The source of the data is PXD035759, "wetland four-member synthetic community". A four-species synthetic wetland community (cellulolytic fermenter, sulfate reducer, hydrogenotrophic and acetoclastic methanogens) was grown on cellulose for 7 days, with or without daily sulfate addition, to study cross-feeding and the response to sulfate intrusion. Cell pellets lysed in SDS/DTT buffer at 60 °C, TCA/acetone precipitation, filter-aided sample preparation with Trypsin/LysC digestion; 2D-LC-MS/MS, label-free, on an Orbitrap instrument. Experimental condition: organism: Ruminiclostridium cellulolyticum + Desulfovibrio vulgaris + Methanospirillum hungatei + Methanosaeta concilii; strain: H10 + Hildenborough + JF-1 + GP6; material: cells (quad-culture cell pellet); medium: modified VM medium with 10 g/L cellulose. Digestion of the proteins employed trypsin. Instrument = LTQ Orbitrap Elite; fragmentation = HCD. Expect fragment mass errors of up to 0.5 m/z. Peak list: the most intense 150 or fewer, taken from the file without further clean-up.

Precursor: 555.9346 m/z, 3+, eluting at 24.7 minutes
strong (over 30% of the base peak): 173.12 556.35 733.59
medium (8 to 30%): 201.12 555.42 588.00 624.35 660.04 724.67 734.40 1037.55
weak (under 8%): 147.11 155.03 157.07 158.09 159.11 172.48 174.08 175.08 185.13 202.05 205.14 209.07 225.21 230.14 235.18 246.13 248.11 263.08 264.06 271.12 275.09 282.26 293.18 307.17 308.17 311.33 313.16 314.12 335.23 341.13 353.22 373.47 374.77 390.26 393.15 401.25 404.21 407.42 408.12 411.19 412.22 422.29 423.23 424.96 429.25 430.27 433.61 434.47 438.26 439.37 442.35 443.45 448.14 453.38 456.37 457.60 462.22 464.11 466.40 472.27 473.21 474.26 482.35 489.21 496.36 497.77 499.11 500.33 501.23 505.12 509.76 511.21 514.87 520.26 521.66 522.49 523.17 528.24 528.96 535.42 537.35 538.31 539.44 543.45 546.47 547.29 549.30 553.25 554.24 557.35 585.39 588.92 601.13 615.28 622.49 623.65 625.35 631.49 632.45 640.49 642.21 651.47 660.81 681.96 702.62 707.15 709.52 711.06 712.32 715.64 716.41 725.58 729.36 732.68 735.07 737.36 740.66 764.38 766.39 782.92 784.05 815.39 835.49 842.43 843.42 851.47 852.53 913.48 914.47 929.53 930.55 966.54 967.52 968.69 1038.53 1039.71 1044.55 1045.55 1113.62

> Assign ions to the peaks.
* 147.11 = y1 +K
* 248.11 = y2 +T
* 335.23 = y3 +S
* 422.29 = y4 +S
* 553.25 = y5 +M
* 624.35 = y6 +A
* 851.47 = y8 +NL
* 966.54 = y9 +D
* 1037.55 = y10 +A
* 588.00 = y11++ +H
* 631.49 = y12++ +S
* 660.04 = y13++ +G
* 733.59 = y14++ +F
* 782.92 = y15++ +V
* 201.12 = b2 +TV
* 929.53 = b9
* 173.12 = a2
* 724.67 = y14-H2O++ or y14-NH3++
* 423.23 = y4 isotope
* 625.35 = y6 isotope
* 852.53 = y8 isotope
* 930.55 = b9 isotope
* 967.52 = y9 isotope
* 1038.53 = y10 isotope

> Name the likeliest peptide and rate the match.
TVFGSHADNLAMSSTK
P(correct): 99%

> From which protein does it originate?
3-oxoacyl-[acyl-carrier-protein] synthase 2 (Ccel_0686, B8I7Q9, Ruminiclostridium cellulolyticum), residues 319 to 334.

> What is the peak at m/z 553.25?
The signal at m/z 553.25 corresponds to y5, namely the last 5 residues (MSSTK), charge 1+.

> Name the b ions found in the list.
b2 and b9.

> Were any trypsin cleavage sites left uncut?
None present.